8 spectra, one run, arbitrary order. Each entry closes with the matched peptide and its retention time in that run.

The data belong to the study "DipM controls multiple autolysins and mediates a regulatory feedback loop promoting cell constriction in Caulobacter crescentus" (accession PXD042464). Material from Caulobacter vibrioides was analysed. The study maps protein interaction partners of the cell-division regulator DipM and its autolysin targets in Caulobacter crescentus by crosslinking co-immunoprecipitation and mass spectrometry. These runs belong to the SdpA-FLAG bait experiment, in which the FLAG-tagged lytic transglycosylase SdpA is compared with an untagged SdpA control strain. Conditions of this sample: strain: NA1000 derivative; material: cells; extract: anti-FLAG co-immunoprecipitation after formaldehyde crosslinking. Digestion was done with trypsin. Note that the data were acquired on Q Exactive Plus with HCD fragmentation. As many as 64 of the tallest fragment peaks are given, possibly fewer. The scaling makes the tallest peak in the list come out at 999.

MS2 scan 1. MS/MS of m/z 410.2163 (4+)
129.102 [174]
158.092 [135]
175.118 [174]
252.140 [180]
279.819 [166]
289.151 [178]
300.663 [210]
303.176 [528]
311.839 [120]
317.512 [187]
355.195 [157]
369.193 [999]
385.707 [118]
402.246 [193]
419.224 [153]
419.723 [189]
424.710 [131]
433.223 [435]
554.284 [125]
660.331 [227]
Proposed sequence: RRSAEHQIEEVGAR
Match probability: 99%
Fragment annotation:
129.102 [174] <unassigned>
158.092 [135] <y1-NH3>
175.118 [174] <y1>
252.140 [180] <unassigned>
279.819 [166] <unassigned>
289.151 [178] <b7³⁺>
300.663 [210] <b5²⁺>
303.176 [528] <y3>
311.839 [120] <unassigned>
317.512 [187] <unassigned>
355.195 [157] <unassigned>
369.193 [999] <b6²⁺>
385.707 [118] <unassigned>
402.246 [193] <y4>
419.224 [153] <unassigned>
419.723 [189] <unassigned>
424.710 [131] <b7-NH3²⁺>
433.223 [435] <b7²⁺>
554.284 [125] <b9²⁺>
660.331 [227] <y6>
Recorded at 11.1 min

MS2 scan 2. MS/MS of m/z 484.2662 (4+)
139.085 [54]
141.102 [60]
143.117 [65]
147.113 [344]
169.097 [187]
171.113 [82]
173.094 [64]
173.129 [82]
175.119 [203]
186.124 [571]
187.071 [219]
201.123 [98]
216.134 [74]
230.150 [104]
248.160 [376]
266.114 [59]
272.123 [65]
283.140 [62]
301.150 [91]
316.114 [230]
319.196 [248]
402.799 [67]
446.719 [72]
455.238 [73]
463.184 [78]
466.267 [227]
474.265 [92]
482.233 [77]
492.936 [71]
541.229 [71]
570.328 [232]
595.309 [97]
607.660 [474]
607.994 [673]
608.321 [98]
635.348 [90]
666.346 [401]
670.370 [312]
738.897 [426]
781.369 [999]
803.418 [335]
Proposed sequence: LSKEHAELRPVAEAVER
Match probability: 99%
Fragment annotation:
139.085 [54] <unassigned>
141.102 [60] <unassigned>
143.117 [65] <unassigned>
147.113 [344] <unassigned>
169.097 [187] <unassigned>
171.113 [82] <unassigned>
173.094 [64] <unassigned>
173.129 [82] <a2>
175.119 [203] <y1>
186.124 [571] <unassigned>
187.071 [219] <unassigned>
201.123 [98] <b2>
216.134 [74] <unassigned>
230.150 [104] <unassigned>
248.160 [376] <unassigned>
266.114 [59] <unassigned>
272.123 [65] <internal-AEA>
283.140 [62] <unassigned>
301.150 [91] <unassigned>
316.114 [230] <unassigned>
319.196 [248] <unassigned>
402.799 [67] <unassigned>
446.719 [72] <unassigned>
455.238 [73] <unassigned>
463.184 [78] <unassigned>
466.267 [227] <unassigned>
474.265 [92] <y4>
482.233 [77] <internal-SKEH>
492.936 [71] <y13³⁺>
541.229 [71] <unassigned>
570.328 [232] <y10²⁺>
595.309 [97] <b5>
607.660 [474] <y16³⁺>
607.994 [673] <y16³⁺ M+1>
608.321 [98] <unassigned>
635.348 [90] <unassigned>
666.346 [401] <b6>
670.370 [312] <y12²⁺>
738.897 [426] <y13²⁺>
781.369 [999] <unassigned>
803.418 [335] <y14²⁺>
Recorded at 18.8 min

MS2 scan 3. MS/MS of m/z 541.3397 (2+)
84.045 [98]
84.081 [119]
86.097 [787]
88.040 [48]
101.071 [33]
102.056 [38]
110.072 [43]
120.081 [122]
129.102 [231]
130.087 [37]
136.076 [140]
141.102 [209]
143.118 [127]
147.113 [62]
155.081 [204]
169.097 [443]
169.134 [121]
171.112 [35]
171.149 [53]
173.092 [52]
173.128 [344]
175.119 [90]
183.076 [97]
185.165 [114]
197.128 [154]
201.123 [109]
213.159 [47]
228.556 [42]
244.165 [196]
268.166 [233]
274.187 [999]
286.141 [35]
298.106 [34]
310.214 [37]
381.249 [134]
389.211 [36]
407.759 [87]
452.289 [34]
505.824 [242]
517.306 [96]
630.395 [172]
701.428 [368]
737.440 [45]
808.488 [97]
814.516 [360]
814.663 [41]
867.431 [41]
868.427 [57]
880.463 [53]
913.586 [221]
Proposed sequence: APVLALKDVR
Match probability: 99%
Fragment annotation:
84.045 [98] <unassigned>
84.081 [119] <imm(K-NH3)>
86.097 [787] <imm(L/I)>
88.040 [48] <imm(D)>
101.071 [33] <unassigned>
102.056 [38] <unassigned>
110.072 [43] <unassigned>
120.081 [122] <unassigned>
129.102 [231] <unassigned>
130.087 [37] <unassigned>
136.076 [140] <unassigned>
141.102 [209] <a2>
143.118 [127] <unassigned>
147.113 [62] <unassigned>
155.081 [204] <unassigned>
169.097 [443] <b2>
169.134 [121] <internal-PV-CO>
171.112 [35] <unassigned>
171.149 [53] <unassigned>
173.092 [52] <unassigned>
173.128 [344] <unassigned>
175.119 [90] <y1>
183.076 [97] <unassigned>
185.165 [114] <internal-VL-CO>
197.128 [154] <internal-PV>
201.123 [109] <unassigned>
213.159 [47] <internal-VL>
228.556 [42] <unassigned>
244.165 [196] <unassigned>
268.166 [233] <b3>
274.187 [999] <y2>
286.141 [35] <unassigned>
298.106 [34] <unassigned>
310.214 [37] <internal-PVL>
381.249 [134] <b4>
389.211 [36] <y3>
407.759 [87] <y7²⁺>
452.289 [34] <b5>
505.824 [242] <y9²⁺>
517.306 [96] <y4>
630.395 [172] <y5>
701.428 [368] <y6>
737.440 [45] <unassigned>
808.488 [97] <b8>
814.516 [360] <y7>
814.663 [41] <unassigned>
867.431 [41] <unassigned>
868.427 [57] <unassigned>
880.463 [53] <unassigned>
913.586 [221] <y8>
Recorded at 28.7 min

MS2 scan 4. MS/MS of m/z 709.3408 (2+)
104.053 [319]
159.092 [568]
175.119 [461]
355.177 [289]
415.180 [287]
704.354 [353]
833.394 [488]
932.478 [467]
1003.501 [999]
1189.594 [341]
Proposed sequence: MPWAVEAIETDR
Match probability: 99%
Fragment annotation:
104.053 [319] <imm(M)>
159.092 [568] <imm(W)>
175.119 [461] <y1>
355.177 [289] <internal-PWA>
415.180 [287] <b3>
704.354 [353] <y6>
833.394 [488] <y7>
932.478 [467] <y8>
1003.501 [999] <y9>
1189.594 [341] <y10>
Recorded at 50.7 min

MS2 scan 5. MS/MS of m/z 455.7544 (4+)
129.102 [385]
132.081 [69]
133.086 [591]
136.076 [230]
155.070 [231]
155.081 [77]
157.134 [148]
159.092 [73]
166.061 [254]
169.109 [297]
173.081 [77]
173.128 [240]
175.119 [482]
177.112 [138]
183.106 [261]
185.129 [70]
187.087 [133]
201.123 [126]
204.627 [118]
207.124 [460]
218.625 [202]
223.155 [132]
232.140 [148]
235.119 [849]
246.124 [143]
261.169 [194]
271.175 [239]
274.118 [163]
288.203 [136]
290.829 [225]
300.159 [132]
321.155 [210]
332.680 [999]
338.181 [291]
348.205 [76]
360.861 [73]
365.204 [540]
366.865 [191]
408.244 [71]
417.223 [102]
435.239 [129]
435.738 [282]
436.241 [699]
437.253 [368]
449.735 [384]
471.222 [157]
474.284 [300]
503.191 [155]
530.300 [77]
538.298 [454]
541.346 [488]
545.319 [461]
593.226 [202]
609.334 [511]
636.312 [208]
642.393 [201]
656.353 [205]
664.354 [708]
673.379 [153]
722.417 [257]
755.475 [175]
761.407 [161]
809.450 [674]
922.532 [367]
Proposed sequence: RAHAIDPHISIATVYR
Match probability: 99%
Fragment annotation:
129.102 [385] <unassigned>
132.081 [69] <unassigned>
133.086 [591] <unassigned>
136.076 [230] <imm(Y)>
155.070 [231] <unassigned>
155.081 [77] <unassigned>
157.134 [148] <internal-AI-CO>
159.092 [73] <unassigned>
166.061 [254] <unassigned>
169.109 [297] <unassigned>
173.081 [77] <unassigned>
173.128 [240] <internal-IS-CO>
175.119 [482] <y1>
177.112 [138] <unassigned>
183.106 [261] <b3²⁺>
185.129 [70] <internal-AI>
187.087 [133] <unassigned>
201.123 [126] <internal-IS>
204.627 [118] <unassigned>
207.124 [460] <internal-PH-CO>
218.625 [202] <b4²⁺>
223.155 [132] <unassigned>
232.140 [148] <unassigned>
235.119 [849] <internal-PH>
246.124 [143] <unassigned>
261.169 [194] <unassigned>
271.175 [239] <unassigned>
274.118 [163] <unassigned>
288.203 [136] <unassigned>
290.829 [225] <unassigned>
300.159 [132] <b8³⁺>
321.155 [210] <y2-NH3>
332.680 [999] <b6²⁺>
338.181 [291] <y2>
348.205 [76] <internal-PHI>
360.861 [73] <unassigned>
365.204 [540] <b3>
366.865 [191] <b10³⁺>
408.244 [71] <a4>
417.223 [102] <unassigned>
435.239 [129] <unassigned>
435.738 [282] <unassigned>
436.241 [699] <b4>
437.253 [368] <y3>
449.735 [384] <b8²⁺>
471.222 [157] <unassigned>
474.284 [300] <unassigned>
503.191 [155] <unassigned>
530.300 [77] <y9²⁺>
538.298 [454] <y4>
541.346 [488] <unassigned>
545.319 [461] <unassigned>
593.226 [202] <unassigned>
609.334 [511] <y5>
636.312 [208] <unassigned>
642.393 [201] <unassigned>
656.353 [205] <unassigned>
664.354 [708] <b6>
673.379 [153] <unassigned>
722.417 [257] <y6>
755.475 [175] <unassigned>
761.407 [161] <b7>
809.450 [674] <y7>
922.532 [367] <y8>
Recorded at 30.6 min

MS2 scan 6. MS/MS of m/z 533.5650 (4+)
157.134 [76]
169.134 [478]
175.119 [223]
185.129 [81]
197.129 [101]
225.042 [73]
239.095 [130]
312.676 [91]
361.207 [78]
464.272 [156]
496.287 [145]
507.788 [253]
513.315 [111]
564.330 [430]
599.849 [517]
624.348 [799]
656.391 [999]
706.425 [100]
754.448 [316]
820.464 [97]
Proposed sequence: ERPLQPVLALSPEISAVRR
Match probability: 99%
Fragment annotation:
157.134 [76] <internal-LA-CO>
169.134 [478] <internal-PV-CO>
175.119 [223] <y1>
185.129 [81] <internal-LA>
197.129 [101] <internal-PV>
225.042 [73] <unassigned>
239.095 [130] <unassigned>
312.676 [91] <b5²⁺>
361.207 [78] <b6²⁺>
464.272 [156] <y8²⁺>
496.287 [145] <b4>
507.788 [253] <y9²⁺>
513.315 [111] <unassigned>
564.330 [430] <y10²⁺>
599.849 [517] <y11²⁺>
624.348 [799] <b5>
656.391 [999] <y12²⁺>
706.425 [100] <unassigned>
754.448 [316] <y14²⁺>
820.464 [97] <b7>
Recorded at 47.5 min

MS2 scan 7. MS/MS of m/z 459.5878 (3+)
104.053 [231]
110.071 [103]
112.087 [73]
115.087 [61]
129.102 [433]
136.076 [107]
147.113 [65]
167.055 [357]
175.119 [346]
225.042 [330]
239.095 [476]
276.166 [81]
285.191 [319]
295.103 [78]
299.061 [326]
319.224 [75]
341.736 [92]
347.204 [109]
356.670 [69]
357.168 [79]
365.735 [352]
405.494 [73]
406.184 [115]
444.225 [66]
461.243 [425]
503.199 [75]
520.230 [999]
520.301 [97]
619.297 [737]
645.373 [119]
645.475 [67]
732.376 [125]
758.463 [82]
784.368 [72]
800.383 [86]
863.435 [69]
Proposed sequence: TKKGVMIVNC(+57.02)AR
Match probability: 99%
Fragment annotation:
104.053 [231] <imm(M)>
110.071 [103] <unassigned>
112.087 [73] <imm(R-NH3)>
115.087 [61] <unassigned>
129.102 [433] <unassigned>
136.076 [107] <unassigned>
147.113 [65] <unassigned>
167.055 [357] <unassigned>
175.119 [346] <y1>
225.042 [330] <unassigned>
239.095 [476] <unassigned>
276.166 [81] <unassigned>
285.191 [319] <internal-KGV>
295.103 [78] <unassigned>
299.061 [326] <unassigned>
319.224 [75] <unassigned>
341.736 [92] <unassigned>
347.204 [109] <unassigned>
356.670 [69] <unassigned>
357.168 [79] <unassigned>
365.735 [352] <unassigned>
405.494 [73] <unassigned>
406.184 [115] <y3>
444.225 [66] <unassigned>
461.243 [425] <unassigned>
503.199 [75] <y4-NH3>
520.230 [999] <y4>
520.301 [97] <unassigned>
619.297 [737] <y5>
645.373 [119] <b6>
645.475 [67] <unassigned>
732.376 [125] <y6>
758.463 [82] <b7>
784.368 [72] <unassigned>
800.383 [86] <unassigned>
863.435 [69] <y7>
Recorded at 13.5 min

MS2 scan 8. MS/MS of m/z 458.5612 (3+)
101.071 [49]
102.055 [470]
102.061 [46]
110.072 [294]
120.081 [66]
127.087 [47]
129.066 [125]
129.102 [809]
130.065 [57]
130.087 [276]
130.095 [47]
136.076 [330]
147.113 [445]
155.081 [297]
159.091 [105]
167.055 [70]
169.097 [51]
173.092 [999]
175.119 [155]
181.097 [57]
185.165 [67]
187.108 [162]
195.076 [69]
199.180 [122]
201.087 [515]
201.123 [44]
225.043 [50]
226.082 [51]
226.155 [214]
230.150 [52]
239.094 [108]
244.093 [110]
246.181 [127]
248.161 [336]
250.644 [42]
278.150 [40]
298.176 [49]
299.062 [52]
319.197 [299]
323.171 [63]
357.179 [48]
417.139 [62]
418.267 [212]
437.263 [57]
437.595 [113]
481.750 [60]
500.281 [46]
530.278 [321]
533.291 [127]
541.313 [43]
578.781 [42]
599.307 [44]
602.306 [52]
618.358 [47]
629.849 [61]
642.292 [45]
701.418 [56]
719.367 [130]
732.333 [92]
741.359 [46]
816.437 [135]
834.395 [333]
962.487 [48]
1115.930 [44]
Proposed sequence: AENPKDWDVATK
Match probability: 99%
Fragment annotation:
101.071 [49] <unassigned>
102.055 [470] <imm(E)>
102.061 [46] <unassigned>
110.072 [294] <unassigned>
120.081 [66] <unassigned>
127.087 [47] <unassigned>
129.066 [125] <unassigned>
129.102 [809] <y1-H2O>
130.065 [57] <unassigned>
130.087 [276] <y1-NH3>
130.095 [47] <unassigned>
136.076 [330] <unassigned>
147.113 [445] <y1>
155.081 [297] <unassigned>
159.091 [105] <imm(W)>
167.055 [70] <unassigned>
169.097 [51] <unassigned>
173.092 [999] <a2>
175.119 [155] <unassigned>
181.097 [57] <unassigned>
185.165 [67] <unassigned>
187.108 [162] <unassigned>
195.076 [69] <unassigned>
199.180 [122] <unassigned>
201.087 [515] <b2>
201.123 [44] <y4-NH3²⁺>
225.043 [50] <unassigned>
226.082 [51] <internal-EN-H2O>
226.155 [214] <internal-PK>
230.150 [52] <y2-H2O>
239.094 [108] <unassigned>
244.093 [110] <internal-EN>
246.181 [127] <unassigned>
248.161 [336] <y2>
250.644 [42] <unassigned>
278.150 [40] <unassigned>
298.176 [49] <unassigned>
299.062 [52] <unassigned>
319.197 [299] <y3>
323.171 [63] <unassigned>
357.179 [48] <unassigned>
417.139 [62] <internal-DWD>
418.267 [212] <y4>
437.263 [57] <unassigned>
437.595 [113] <unassigned>
481.750 [60] <y8²⁺>
500.281 [46] <unassigned>
530.278 [321] <y9²⁺>
533.291 [127] <y5>
541.313 [43] <unassigned>
578.781 [42] <y10-NH3²⁺>
599.307 [44] <unassigned>
602.306 [52] <unassigned>
618.358 [47] <unassigned>
629.849 [61] <unassigned>
642.292 [45] <unassigned>
701.418 [56] <unassigned>
719.367 [130] <y6>
732.333 [92] <unassigned>
741.359 [46] <internal-PKDWDV>
816.437 [135] <unassigned>
834.395 [333] <y7>
962.487 [48] <y8>
1115.930 [44] <unassigned>
Recorded at 19.1 min